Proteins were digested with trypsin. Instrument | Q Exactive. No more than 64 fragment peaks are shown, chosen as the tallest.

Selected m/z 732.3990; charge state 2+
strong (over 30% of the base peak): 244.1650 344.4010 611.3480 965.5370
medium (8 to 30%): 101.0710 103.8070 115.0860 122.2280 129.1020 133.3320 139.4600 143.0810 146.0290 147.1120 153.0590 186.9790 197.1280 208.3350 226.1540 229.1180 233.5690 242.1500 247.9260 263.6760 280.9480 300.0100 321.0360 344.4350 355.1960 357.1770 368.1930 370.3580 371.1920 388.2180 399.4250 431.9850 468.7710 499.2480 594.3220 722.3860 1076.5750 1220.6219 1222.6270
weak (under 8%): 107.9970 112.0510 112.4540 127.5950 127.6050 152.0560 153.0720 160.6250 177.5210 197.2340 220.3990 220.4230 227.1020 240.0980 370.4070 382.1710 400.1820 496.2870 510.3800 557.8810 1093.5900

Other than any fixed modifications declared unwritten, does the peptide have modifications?
Modifications to report: none.

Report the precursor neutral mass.
Neutral mass = 2 × (m/z − 1.00728) = 1462.783 Da.

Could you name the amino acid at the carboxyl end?
Lysine, K.

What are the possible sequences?
AAVEQPEKPAAQPK, probability 0.99

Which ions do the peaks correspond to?
101.0710 [immonium Q], 115.0860 [a2], 129.1020 [y1-H2O], 143.0810 [b2], 147.1120 [y1], 226.1540 [y2-H2O], 242.1500 [b3], 244.1650 [y2], 355.1960 [y3-NH3], 357.1770 [internal-VEQ], 368.1930 [internal-PAAQ], 371.1920 [b4], 499.2480 [b5], 594.3220 [y6-NH3], 611.3480 [y6], 965.5370 [y9], 1076.5750 [y10-NH3], 1093.5900 [y10], 1220.6219 [b12], 1222.6270 [y11]

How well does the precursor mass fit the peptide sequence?
Error in ppm: +3.7 (calculated m/z 732.3963).

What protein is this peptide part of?
Small ribosomal subunit protein uS3 (rpsC, P0A7V5, Escherichia coli), residues 212 to 225.

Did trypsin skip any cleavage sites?
No, none.

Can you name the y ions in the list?
y1, y2, y6, y9, y10 and y11.